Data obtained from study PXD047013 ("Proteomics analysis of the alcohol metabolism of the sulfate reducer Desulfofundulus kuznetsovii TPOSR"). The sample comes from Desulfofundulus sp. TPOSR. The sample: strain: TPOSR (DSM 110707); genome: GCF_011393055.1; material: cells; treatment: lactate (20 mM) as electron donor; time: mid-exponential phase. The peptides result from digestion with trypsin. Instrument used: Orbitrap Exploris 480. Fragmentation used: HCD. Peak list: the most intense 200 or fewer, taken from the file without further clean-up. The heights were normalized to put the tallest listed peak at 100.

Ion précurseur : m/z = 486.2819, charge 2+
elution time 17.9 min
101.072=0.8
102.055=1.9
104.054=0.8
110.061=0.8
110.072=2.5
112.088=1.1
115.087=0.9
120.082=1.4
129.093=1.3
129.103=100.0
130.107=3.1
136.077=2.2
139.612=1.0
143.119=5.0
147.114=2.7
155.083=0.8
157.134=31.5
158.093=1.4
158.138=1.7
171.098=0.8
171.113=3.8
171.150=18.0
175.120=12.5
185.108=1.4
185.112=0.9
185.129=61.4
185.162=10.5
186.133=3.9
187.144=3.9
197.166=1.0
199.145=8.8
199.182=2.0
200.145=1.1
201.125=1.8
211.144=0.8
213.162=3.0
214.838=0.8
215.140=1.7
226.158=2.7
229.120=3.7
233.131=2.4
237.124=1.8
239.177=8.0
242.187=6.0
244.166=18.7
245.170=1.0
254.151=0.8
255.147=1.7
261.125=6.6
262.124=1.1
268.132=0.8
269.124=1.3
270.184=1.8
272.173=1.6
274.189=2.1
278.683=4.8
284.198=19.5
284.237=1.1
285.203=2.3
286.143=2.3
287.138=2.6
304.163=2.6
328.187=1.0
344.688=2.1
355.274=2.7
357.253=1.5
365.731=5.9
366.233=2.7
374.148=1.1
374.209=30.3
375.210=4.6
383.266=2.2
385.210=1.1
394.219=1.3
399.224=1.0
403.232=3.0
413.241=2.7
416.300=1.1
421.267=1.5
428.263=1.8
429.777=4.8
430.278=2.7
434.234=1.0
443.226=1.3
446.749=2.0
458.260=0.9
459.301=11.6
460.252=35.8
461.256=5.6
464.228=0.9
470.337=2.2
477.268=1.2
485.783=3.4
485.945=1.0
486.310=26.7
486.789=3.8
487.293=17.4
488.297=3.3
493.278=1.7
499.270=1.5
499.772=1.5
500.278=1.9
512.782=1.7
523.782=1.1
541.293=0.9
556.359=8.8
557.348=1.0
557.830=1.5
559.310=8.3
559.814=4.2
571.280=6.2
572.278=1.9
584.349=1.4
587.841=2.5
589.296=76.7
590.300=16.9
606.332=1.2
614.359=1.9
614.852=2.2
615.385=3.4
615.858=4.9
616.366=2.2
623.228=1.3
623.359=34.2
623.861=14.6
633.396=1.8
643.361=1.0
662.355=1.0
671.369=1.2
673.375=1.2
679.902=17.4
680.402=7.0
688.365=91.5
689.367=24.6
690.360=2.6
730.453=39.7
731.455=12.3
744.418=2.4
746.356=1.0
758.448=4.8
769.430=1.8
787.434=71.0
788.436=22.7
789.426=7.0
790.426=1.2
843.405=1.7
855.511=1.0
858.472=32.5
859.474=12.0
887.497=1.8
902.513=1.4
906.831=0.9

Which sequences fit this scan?
LAVVEGVER
ID confidence: near certain, 99%

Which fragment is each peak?
102.055: Imm-E
112.088: Imm-R-17
143.119: AV-28 internal
157.134: a2
158.093: y1-17
158.138: a2 iso1
171.113: AV internal
171.150: VV-28 internal
175.120: y1
185.129: b2
186.133: b2 iso1
199.145: VV internal
201.125: VE-28 internal
229.120: VE internal
270.184: AVV internal
284.198: b3
285.203: b3 iso1
286.143: y5-18(2+)
287.138: y2-17
304.163: y2
328.187: VVE internal
344.688: y6(2+)
355.274: a4
383.266: b4
385.210: VVEG internal
394.219: y7(2+)
399.224: AVVE internal
403.232: y3
443.226: y4-17
460.252: y4
461.256: y4 iso1
589.296: y5
590.300: y5 iso1
688.365: y6
689.367: y6 iso1
769.430: y7-18
787.434: y7
788.436: y7 iso1
858.472: y8
859.474: y8 iso1
Likely interfering peptide: VLAYRGEIPGVRK/3 at m/z 486.63, with y1 147.114, b2 213.162, y5 556.359, b7 789.426, y8 855.511, b8 902.513